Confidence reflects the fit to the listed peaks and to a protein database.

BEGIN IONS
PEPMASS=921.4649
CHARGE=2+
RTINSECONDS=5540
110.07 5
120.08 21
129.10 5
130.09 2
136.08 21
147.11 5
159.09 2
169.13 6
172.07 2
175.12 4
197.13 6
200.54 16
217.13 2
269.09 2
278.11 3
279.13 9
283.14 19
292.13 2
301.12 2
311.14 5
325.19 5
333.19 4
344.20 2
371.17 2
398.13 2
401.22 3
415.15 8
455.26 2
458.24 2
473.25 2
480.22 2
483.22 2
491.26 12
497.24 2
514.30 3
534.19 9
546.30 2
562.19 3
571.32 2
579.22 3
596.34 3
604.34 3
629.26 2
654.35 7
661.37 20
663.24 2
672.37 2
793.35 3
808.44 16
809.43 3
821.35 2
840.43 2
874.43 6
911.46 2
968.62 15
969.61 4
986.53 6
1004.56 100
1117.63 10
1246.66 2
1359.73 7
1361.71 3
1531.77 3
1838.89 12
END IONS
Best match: FYNGNEIPVFGLGTWK (near certain)
Modifications: none; Monoisotopic mass: 1840.9148 Da; Mass error: +0.2 ppm; Protein match: Aldose reductase (551968, A0A7M7RB96); Protein positions: 11-26; Order taken from the database: F1-Y2, N3-N5, P8-V9, G13-T14
Interpreted peaks: 120.08 imm. F | 129.10 y1-H2O | 130.09 y1-NH3 | 136.08 imm. Y | 147.11 y1 | 159.09 imm. W | 169.13 internal PV-CO | 172.07 internal NG | 197.13 internal PV | 278.11 internal YN | 283.14 a2 | 301.12 internal GNE | 311.14 b2 | 333.19 y2 | 344.20 internal PVF | 401.22 internal PVFG | 415.15 internal NGNE | 458.24 internal LGTW | 473.25 y4-H2O | 491.26 y4 | 514.30 internal PVFGL | 571.32 internal PVFGLG | 579.22 b5-NH3 | 604.34 y5 | 661.37 y6 | 808.44 y7 | 821.35 b7-NH3 | 986.53 y9-H2O | 1004.56 y9 | 1117.63 y10 | 1246.66 y11 | 1531.77 y14

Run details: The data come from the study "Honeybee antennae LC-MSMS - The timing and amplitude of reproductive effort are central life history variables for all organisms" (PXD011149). The specimen is from Apis mellifera. The protease here was trypsin. MS/MS acquired on Q Exactive.